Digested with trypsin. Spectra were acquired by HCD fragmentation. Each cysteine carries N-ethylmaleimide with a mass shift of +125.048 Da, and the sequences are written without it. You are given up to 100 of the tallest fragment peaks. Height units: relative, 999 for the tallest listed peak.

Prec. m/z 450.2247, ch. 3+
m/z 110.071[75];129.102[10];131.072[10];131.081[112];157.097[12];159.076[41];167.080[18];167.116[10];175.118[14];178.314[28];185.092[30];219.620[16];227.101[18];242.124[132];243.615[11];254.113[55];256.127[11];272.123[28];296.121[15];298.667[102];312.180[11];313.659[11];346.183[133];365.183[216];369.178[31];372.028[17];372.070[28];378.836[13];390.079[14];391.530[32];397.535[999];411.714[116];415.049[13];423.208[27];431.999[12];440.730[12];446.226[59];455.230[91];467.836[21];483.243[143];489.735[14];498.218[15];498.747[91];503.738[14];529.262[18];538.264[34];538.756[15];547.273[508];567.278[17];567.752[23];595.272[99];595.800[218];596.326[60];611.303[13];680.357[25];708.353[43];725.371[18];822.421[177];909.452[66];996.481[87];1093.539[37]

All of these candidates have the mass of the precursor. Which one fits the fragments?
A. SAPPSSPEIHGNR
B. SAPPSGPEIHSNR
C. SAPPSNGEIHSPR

The answer is A, SAPPSSPEIHGNR.

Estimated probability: 0.99
Ion assignments: 110.071 [Imm-H] | 131.081 [a_2+] | 157.097 [int PS-CO] | 159.076 [b_2+] | 167.080 [int PS-H2O] | 175.118 [y_1+] | 185.092 [int PS] | 227.101 [int PE] | 242.124 [y_4++] | 254.113 [int PSS-H2O] | 256.127 [b_3+] | 272.123 [int PSS] | 298.667 [y_5++] | 346.183 [y_3+] | 365.183 [y_10+++] | 369.178 [int PPSS] | 397.535 [y_11+++] | 411.714 [y_7++] | 446.226 [y_8-H2O++] | 455.230 [y_8++] | 483.243 [y_4+] | 498.218 [int PSSPE] | 498.747 [y_9++] | 538.264 [y_10-H2O++] | 538.756 [y_10-NH3++] | 547.273 [y_10++] | 595.272 [int PPSSPE] | 595.800 [y_11++] | 596.326 [y_5+] | 611.303 [int PSSPEI] | 725.371 [y_6+] | 822.421 [y_7+] | 909.452 [y_8+] | 996.481 [y_9+] | 1093.539 [y_10+]